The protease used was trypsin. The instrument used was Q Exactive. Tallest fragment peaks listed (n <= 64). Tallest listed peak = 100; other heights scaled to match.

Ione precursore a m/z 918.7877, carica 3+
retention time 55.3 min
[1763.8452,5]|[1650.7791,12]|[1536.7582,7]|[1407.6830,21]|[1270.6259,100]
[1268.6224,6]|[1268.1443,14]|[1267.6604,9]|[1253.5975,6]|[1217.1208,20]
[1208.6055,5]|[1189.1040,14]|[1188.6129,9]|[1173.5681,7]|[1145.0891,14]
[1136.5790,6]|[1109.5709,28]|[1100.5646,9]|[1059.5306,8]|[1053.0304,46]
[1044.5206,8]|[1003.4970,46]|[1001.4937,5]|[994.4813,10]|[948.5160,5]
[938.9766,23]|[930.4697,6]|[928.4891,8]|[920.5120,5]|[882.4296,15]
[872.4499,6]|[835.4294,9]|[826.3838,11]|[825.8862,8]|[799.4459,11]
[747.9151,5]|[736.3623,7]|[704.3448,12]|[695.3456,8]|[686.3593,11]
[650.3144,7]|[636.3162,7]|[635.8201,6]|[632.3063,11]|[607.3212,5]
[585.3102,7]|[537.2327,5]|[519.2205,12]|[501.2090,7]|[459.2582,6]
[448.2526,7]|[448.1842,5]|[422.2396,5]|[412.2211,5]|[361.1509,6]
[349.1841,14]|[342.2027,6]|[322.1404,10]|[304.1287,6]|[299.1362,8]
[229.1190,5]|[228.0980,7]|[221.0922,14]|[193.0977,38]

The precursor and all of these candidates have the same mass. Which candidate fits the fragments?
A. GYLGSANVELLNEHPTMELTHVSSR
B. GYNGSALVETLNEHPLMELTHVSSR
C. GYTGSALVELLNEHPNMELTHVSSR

GYTGSALVELLNEHPNMELTHVSSR, listed as C.

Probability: 0.99
Marked peaks: 1270.6259 (y11) | 1053.0304 (y18²⁺) | 1003.4970 (y17²⁺) | 193.0977 (a2) | 1109.5709 (y19²⁺) | 938.9766 (y16²⁺) | 1407.6830 (y12) | 1217.1208 (y22²⁺) | 882.4296 (y15²⁺) | 221.0922 (b2) | 349.1841 (y3) | 1145.0891 (y20²⁺) | 704.3448 (y12²⁺) | 519.2205 (b6-H2O) | 1650.7791 (y14) | 826.3838 (y14²⁺+i) | 799.4459 (y7) | 632.3063 (b7-H2O) | 686.3593 (y6) | 994.4813 (y17-H2O²⁺) | 322.1404 (b3) | 1100.5646 (y19-H2O²⁺) | 1188.6129 (y21²⁺) | 825.8862 (y14²⁺) | 695.3456 (y12-H2O²⁺) | 1059.5306 (y9) | 928.4891 (y8) | 1044.5206 (y18-NH3²⁺) | 1173.5681 (y10) | 448.2526 (y4) | 650.3144 (b7) | 585.3102 (y5) | 636.3162 (y11²⁺+i) | 304.1287 (b3-H2O) | 635.8201 (y11²⁺) | 1136.5790 (y20-NH3²⁺) | 342.2027 (internal LVE) | 361.1509 (b4-H2O) | 930.4697 (y16-NH3²⁺) | 1253.5975 (y11-NH3) | 537.2327 (b6) | 1208.6055 (y22-NH3²⁺) | 448.1842 (b5-H2O) | 1763.8452 (y15) | 229.1190 (internal VE)